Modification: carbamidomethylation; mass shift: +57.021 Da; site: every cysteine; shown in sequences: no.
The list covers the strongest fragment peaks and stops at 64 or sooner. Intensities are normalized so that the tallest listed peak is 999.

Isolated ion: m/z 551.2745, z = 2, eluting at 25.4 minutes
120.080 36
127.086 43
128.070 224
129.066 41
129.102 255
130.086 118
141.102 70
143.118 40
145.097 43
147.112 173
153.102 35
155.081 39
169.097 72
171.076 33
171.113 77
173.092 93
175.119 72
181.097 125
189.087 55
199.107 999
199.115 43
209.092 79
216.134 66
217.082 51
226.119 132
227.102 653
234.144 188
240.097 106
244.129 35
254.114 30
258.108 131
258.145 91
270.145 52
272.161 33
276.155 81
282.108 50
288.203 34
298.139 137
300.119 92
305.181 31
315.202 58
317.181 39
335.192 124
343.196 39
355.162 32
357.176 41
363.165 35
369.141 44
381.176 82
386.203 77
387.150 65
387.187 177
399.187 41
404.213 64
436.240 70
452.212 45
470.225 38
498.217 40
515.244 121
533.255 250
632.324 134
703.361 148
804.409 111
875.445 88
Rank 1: (+26.02)-EAATAVEQEK
Estimated probability: 0.90
Modifications: an acetaldehyde adduct on the N-terminus
Calculated monoisotopic mass: 1100.5350 Da
Mass error: -0.5 ppm
Bond coverage: 8 of 9
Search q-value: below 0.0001
Protein: BAG family molecular chaperone regulator 2 (BAG2, O95816)
Species: Homo sapiens
Order taken from the database: E1-A2
Peak labels:
ion	m/z
y1 +K	147.112
y2 +E	276.155
y3 +Q	404.213
y4 +E	533.255
y5 +V	632.324
y6 +A	703.361
y7 +T	804.409
y8 +A	875.445
b2 +(+26.02)-EA	227.102
b3 +A	298.139
b4 +T	399.187
b5 +A	470.225
y1-H2O	129.102
y1-NH3	130.086
y2-H2O	258.145
y3-H2O	386.203
y3-NH3	387.187
y4-H2O	515.244
b2-H2O	209.092
b4-H2O	381.176
b5-H2O	452.212
a1	128.070
a2	199.107
a3	270.145
internal AV-CO	143.118
internal AT-CO	145.097
internal AT-H2O	155.081
internal AV	171.113
internal AT	173.092
internal AAT-H2O	226.119
internal EQ-H2O	240.097
internal AAT	244.129
internal EQ	258.108
internal TAV	272.161
internal ATAV	343.196
internal VEQ	357.176
internal EQE-H2O	369.141
internal EQE	387.150

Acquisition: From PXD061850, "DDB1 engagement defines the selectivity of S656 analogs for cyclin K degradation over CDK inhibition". The origin of the sample is Homo sapiens. Recorded for this sample: strain: OCI-AML5; material: cells. Proteins were digested with trypsin. Spectra from Q Exactive HF, fragmentation method HCD.